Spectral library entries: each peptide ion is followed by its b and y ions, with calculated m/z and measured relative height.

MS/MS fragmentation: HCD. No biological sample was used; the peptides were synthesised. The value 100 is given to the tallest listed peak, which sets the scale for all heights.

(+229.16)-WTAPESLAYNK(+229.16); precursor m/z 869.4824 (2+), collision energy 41
376.276	48	y1
416.250	96	b1
490.319	47	y2
517.297	100	b2
588.334	57	b3
653.382	44	y3
685.387	2	b4
724.419	31	y4
814.430	18	b5
837.503	10	y5
901.462	23	b6
924.535	15	y6
1014.546	8	b7
1053.578	3	y7
1085.583	9	b8
1150.631	22	y8
1221.668	6	y9
1248.646	2	b9
1322.715	3	y10
1362.689	1	b10

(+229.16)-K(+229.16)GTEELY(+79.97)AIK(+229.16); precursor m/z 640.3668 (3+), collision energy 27
294.218	7	b1++
322.728	5	b2++
373.252	11	b3++
376.276	41	y1
437.774	66	b4++
458.759	6	y5++
489.360	15	y2
502.295	100	b5++
523.280	2	y6++
558.837	66	b6++
560.397	24	y3
680.352	36	b7++
715.870	29	b8++
772.412	19	b9++
803.427	14	y4
916.511	15	y5
1045.553	2	y6
1332.665	1	y9

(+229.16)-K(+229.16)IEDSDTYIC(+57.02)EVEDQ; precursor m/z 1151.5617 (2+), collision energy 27
147.076	8	y1
262.103	13	y2
391.146	8	y3
490.214	10	y4
587.428	6	b1
619.257	4	y5
624.348	6	b7++
700.512	3	b2
705.879	26	b8++
762.422	34	b9++
779.288	19	y6
829.555	6	b3
842.437	27	b10++
892.372	4	y7
906.958	100	b11++
944.582	22	b4
956.492	72	b12++
1021.014	55	b13++
1031.614	2	b5
1055.435	2	y8
1078.527	84	b14++
1146.641	16	b6
1156.483	3	y9
1247.688	5	b7
1410.752	11	b8
1523.836	16	b9
1683.866	2	b10
1812.909	2	b11
1911.977	1	b12

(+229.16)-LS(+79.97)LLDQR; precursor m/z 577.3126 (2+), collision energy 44
175.119	18	y1
303.178	100	y2
343.254	13	b1
418.204	2	y3
531.289	1	y4
644.373	2	y5

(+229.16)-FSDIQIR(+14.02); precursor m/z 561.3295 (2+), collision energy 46
189.135	52	y1
302.219	4	y2
377.239	10	b1
430.277	3	y3
464.271	8	b2
543.361	27	y4
579.298	100	b3
658.388	2	y5
692.382	16	b4
745.420	3	y6
820.440	8	b5

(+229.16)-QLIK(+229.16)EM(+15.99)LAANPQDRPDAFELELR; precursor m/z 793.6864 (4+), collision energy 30
175.119	32	y1
288.203	100	y2
358.229	23	b1
471.313	27	b2
530.330	18	y4
535.852	18	b5++
584.397	14	b3
609.370	14	b6++
623.333	45	y10++
665.912	9	b7++
695.063	9	b14+++
701.431	9	b8++
736.949	9	b9++
765.756	23	b16+++
806.441	9	y6
850.424	5	y14++
877.478	50	y7
881.472	23	b19+++
885.942	9	y15++
919.167	9	b20+++
921.461	18	y16++
962.181	23	b21+++
964.040	5	b13++
978.003	9	y17++
999.875	5	b22+++
1089.557	23	y9

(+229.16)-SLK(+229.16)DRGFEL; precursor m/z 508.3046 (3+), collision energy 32
132.102	23	y1
261.145	5	y2
317.202	4	b1
394.276	13	b3++
430.286	2	b2
451.789	100	b4++
529.840	6	b5++
547.314	4	y7++
603.856	9	y8++
621.336	28	y5
631.885	1	b7++
696.406	5	b8++

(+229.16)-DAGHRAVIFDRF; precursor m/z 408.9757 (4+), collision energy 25
256.143	4	b5+++
279.822	8	b6+++
292.645	7	y4++
312.845	17	b7+++
322.187	8	y2
345.197	8	b1
349.187	1	y5++
350.540	3	b8+++
383.712	4	b5++
387.549	3	y9+++
416.234	3	b2
419.230	18	b6++
430.235	3	y11+++
437.214	28	y3
468.764	100	b7++
473.256	2	b3
512.290	3	y8++
525.306	31	b8++
580.820	3	y9++
584.283	53	y4
697.367	5	y5

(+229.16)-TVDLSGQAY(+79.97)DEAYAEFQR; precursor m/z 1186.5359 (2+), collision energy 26
175.119	20	y1
303.178	7	y2
331.218	15	b1
430.286	25	b2
450.246	26	y3
545.313	100	b3
579.289	10	y4
650.326	22	y5
658.397	27	b4
745.429	30	b5
802.451	9	b6
813.389	14	y6
884.426	13	y7
930.509	15	b7
1001.547	11	b8
1013.469	45	y8
1359.603	28	b10
1371.525	13	y10
1442.562	15	y11
1488.646	14	b11
1714.674	16	y14
1722.746	8	b13
1827.759	18	y15
1942.786	8	y16

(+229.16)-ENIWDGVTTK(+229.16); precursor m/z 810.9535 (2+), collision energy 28
359.213	24	b1
376.276	17	y1
473.256	17	b2
477.323	12	y2
578.371	23	y3
586.340	34	b3
734.461	100	y5
772.419	16	b4
849.488	22	y6
887.446	82	b5
944.468	4	b6
1035.567	23	y7
1043.536	10	b7
1144.584	4	b8
1148.651	5	y8
1245.631	3	b9
1262.694	8	y9

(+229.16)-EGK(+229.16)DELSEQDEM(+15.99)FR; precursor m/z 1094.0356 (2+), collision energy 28
175.119	33	y1
359.213	17	b1
598.265	100	y4
841.351	17	y6
888.519	100	b4
914.933	67	y13++
1299.552	33	y10
1589.806	33	b10